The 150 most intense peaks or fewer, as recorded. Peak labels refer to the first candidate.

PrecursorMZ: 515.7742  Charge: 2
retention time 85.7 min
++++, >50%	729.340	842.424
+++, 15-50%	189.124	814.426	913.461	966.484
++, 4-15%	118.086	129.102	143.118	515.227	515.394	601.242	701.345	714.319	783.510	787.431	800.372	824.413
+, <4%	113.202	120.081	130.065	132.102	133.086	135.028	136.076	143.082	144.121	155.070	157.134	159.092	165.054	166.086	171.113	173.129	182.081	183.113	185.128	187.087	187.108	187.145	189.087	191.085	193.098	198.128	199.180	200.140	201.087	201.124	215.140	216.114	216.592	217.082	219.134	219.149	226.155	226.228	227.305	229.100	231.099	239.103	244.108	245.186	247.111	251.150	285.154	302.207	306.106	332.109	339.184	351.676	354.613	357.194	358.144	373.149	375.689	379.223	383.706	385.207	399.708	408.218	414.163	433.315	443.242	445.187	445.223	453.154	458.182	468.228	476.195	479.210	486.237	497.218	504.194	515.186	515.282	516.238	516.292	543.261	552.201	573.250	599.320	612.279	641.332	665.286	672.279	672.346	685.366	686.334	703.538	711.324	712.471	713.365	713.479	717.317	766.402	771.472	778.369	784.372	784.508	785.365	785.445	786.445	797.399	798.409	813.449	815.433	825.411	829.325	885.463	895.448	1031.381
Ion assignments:
y1 +V	118.086
y2 +A	189.124
y3 +I	302.207
b2 +KP	226.155
b3 +M	357.194
b4 +E	486.237
b5 +G	543.261
b6 +W	729.340
b7 +I	842.424
b8 +A	913.461
y2-H2O	171.113
b3-H2O	339.184
b4-H2O	468.228
b6-H2O	711.324
b7-H2O	824.413
b8-H2O	895.448
a6	701.345
a7	814.426
a8	885.463
int IA-CO	157.134
int IA	185.128
int GW-CO	216.114
int PM	229.100
int GW	244.108
int PME	358.144
int EGW	373.149
int MEGW	504.194
int PMEGW	601.242
imm W	159.092
a7+i	815.433
b7-H2O+i	825.411
Sequence: KPMEGWIAV [99%]
Calculated mass: 1029.5317 Da; Precursor mass error: +2.0 ppm; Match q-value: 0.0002; Protein match: Mediator of RNA polymerase II transcription subunit 16 (MED16, Q9Y2X0)

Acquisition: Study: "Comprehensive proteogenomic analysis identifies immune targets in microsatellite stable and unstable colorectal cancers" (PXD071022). Organism(s): Homo sapiens. Recorded for this sample: material: primary tumor tissue (large intestine); clinical group: mucinous adenocarcinoma; extract: HLA class I peptides (W6/32 immunoprecipitation). A protease was not used on the sample before the peptides were measured. The spectra were recorded on Orbitrap Ascend.